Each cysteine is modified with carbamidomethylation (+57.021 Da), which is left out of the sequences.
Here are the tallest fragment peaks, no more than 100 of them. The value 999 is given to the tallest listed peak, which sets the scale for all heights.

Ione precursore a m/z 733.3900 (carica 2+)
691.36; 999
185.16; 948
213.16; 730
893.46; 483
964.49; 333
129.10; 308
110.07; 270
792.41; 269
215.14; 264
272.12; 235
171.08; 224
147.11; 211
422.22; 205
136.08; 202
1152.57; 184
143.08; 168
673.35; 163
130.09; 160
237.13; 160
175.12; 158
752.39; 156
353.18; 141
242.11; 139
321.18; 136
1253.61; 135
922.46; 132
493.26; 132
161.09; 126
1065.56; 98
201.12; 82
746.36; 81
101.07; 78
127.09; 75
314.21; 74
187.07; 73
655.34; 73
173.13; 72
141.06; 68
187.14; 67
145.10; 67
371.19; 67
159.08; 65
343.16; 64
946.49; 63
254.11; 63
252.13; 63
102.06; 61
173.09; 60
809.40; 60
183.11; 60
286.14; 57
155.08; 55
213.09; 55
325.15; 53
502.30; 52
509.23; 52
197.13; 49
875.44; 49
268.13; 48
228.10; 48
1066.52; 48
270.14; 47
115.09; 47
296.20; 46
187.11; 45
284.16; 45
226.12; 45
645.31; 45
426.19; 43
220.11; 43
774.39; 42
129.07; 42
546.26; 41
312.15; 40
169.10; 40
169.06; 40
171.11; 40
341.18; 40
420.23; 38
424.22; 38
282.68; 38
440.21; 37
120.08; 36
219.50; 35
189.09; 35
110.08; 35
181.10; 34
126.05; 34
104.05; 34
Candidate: VLTSTATTPTATSSK [99%]
Theoretical neutral mass: 1464.7672 Da | Explained intensity: 62% | Organism: Homo sapiens | Observed mass: 1464.765 Da | Residues the ladder does not order: V1-L2, S4-T5, P9-T10
Identified fragments: 691.36 [y7] | 185.16 [a2] | 213.16 [b2] | 893.46 [y9] | 964.49 [y10] | 129.10 [y1-H2O] | 792.41 [y8] | 215.14 [LT internal] | 171.08 [TS-H2O internal] | 147.11 [y1] | 422.22 [y4] | 1152.57 [y12] | 673.35 [y7-H2O] | 130.09 [y1-NH3] | 321.18 [y3] | 1253.61 [y13] | 493.26 [y5] | 161.09 [TS-CO internal] | 314.21 [b3] | 187.14 [LT-CO internal] | 145.10 [TA-CO internal] | 371.19 [ATTP internal] | 946.49 [y10-H2O] | 252.13 [PTA-H2O internal] | 173.09 [TA internal] | 155.08 [TA-H2O internal] | 197.13 [LT-H2O internal] | 875.44 [y9-H2O] | 270.14 [PTA internal] | 296.20 [b3-H2O] | 774.39 [y8-H2O] | 189.09 [TS internal]

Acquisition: The origin of the sample is Homo sapiens. Protease for the digest: trypsin. Peptides were fragmented with HCD.